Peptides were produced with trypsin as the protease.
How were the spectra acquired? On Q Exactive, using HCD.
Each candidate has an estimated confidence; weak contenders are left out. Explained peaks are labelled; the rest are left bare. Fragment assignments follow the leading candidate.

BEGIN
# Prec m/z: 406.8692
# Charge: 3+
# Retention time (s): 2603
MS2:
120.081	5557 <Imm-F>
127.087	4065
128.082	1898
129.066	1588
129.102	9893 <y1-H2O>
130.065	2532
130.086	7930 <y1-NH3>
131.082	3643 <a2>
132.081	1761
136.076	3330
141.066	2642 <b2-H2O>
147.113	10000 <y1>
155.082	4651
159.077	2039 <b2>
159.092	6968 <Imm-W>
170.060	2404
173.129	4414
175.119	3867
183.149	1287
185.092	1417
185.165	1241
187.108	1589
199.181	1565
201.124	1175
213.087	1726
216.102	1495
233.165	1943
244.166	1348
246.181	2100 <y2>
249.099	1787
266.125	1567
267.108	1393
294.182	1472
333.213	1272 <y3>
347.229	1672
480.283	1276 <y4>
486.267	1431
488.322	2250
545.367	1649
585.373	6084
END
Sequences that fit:
1. GTWEHQFSVK: 0.99
Elemental formula: C56H79N15O16; Cleavages seen: 5 of 9